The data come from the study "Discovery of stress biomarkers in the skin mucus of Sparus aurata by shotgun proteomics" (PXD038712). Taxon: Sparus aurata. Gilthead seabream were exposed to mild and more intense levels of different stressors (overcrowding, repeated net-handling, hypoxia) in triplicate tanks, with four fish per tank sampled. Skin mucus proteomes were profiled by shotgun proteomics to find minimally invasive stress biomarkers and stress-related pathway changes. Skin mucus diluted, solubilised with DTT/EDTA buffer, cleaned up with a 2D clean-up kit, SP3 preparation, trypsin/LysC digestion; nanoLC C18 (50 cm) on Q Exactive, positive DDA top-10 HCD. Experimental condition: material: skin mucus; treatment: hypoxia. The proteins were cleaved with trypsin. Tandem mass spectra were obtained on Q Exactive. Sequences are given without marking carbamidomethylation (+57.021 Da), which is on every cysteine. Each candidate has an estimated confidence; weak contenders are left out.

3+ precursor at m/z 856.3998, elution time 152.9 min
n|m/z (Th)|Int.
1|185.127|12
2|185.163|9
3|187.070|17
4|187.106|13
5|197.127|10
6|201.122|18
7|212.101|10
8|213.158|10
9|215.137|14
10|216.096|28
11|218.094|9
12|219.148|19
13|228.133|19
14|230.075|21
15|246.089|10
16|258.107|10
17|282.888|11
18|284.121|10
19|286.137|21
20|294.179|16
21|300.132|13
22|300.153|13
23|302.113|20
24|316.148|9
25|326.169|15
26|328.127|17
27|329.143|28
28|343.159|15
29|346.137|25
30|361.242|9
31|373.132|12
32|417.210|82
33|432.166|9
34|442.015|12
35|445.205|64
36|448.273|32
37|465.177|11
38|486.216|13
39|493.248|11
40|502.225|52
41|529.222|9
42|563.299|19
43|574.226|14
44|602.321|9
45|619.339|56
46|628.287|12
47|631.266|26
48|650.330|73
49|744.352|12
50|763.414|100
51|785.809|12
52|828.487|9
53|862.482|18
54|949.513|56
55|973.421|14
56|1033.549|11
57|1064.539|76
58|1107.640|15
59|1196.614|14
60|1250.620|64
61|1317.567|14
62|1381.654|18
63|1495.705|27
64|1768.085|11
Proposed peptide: [Gln->pyro-Glu]-QSFVGEINDVNMWDSVLSDSTIK
Confidence: 0.99
Other candidates: none found
Modified residues: cyclisation to pyroglutamate on the N-terminus
Formula: C112H171N27O40S
Calculated mass: 2566.1897 Da
Precursor error: -4.7 ppm
Intensity explained: 74%
Bonds covered: 17 of 22
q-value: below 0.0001
Observed mass: 2566.178 Da
Order not fixed by the main ion series: Q1-F3, N8-D9, T21-K23
Labelled peaks:
- 361.242: y3
- 448.273: y4
- 563.299: y5
- 650.330: y6
- 763.414: y7
- 862.482: y8
- 949.513: y9
- 1064.539: y10
- 1250.620: y11
- 1381.654: y12
- 1495.705: y13
- 346.137: b3
- 445.205: b4
- 502.225: b5
- 631.266: b6
- 744.352: b7
- 973.421: b9
- 1317.567: b12
- 328.127: b3-H2O
- 417.210: a4
- 185.163: internal-VL-CO
- 187.070: internal-GE
- 187.106: internal-SV
- 197.127: internal-TI-H2O
- 201.122: internal-LS
- 213.158: internal-VL
- 215.137: internal-TI
- 218.094: internal-NM-CO
- 228.133: internal-IN
- 230.075: internal-ND
- 246.089: internal-NM
- 286.137: internal-VGE
- 300.153: internal-GEI
- 302.113: internal-WD
- 316.148: internal-LSD
- 329.143: internal-NDV
- 343.159: internal-IND
- 432.166: internal-NMW